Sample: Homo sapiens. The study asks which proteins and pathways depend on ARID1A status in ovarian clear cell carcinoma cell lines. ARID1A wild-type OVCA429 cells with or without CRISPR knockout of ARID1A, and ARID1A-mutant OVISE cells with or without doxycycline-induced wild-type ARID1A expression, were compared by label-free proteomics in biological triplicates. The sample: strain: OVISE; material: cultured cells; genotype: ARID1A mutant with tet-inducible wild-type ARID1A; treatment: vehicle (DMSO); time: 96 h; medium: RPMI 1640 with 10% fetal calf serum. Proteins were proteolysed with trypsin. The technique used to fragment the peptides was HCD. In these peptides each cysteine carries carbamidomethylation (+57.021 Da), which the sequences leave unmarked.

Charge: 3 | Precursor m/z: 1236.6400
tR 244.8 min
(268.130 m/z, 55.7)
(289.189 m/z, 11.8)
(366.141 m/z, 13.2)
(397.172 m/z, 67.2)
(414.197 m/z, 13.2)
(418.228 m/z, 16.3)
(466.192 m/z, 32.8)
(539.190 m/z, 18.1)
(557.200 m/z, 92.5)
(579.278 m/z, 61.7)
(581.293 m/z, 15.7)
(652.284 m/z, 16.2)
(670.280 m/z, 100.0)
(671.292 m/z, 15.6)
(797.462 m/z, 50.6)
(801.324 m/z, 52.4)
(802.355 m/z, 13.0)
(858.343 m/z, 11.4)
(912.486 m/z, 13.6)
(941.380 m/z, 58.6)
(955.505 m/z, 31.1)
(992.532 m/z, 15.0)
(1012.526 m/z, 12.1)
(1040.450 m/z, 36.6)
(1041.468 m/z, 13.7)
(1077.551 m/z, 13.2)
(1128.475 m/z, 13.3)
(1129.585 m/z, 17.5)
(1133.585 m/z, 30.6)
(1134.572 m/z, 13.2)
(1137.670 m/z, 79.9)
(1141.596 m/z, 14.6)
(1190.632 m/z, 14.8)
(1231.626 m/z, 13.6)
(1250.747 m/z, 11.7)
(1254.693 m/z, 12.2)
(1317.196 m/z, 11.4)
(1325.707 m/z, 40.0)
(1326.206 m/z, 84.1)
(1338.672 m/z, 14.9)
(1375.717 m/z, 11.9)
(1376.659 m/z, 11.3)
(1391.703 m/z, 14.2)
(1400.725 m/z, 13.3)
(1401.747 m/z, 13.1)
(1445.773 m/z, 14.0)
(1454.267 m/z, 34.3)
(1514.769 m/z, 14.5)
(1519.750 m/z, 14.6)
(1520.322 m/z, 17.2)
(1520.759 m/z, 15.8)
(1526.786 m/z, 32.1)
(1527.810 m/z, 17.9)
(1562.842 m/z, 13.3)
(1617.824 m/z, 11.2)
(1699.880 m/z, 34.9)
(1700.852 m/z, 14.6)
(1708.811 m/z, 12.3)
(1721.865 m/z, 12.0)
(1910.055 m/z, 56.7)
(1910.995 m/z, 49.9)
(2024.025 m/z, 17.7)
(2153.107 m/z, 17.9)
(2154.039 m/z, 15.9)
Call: (ac)-PQECLMGTVGTLLLENPLGQNGLTHQGLLYEAAK
Match confidence: firm
PTMs: acetylation on the N-terminus
Theoretical neutral mass: 3706.8699 Da
Mass error: +7.6 ppm
Bond coverage: 19 of 33
Organism: Homo sapiens
Measured neutral mass: 3706.898 Da
Residues the ladder does not order: P1-Q2, T8-V9, G10-L13, P17-L18, G19-Q20, G22-T24, Q26-L29, A32-K34
Annotation:
670.280 b5
557.200 b4
1326.206 y25++ M+1
397.172 b3
941.380 b8-H2O
268.130 b2
801.324 b6
1325.707 y25++
1040.450 b9-H2O
1699.880 y16
1454.267 y28++
955.505 y18++
1133.585 y21++
539.190 b4-H2O
2153.107 y20
2024.025 y19
1129.585 y10
418.228 y4
652.284 b5-H2O
581.293 y5
992.532 y9
1514.769 y14
1445.773 y28-NH3++
1400.725 y13
1012.526 y19++
289.189 y3
1317.196 y25-NH3++
858.343 b7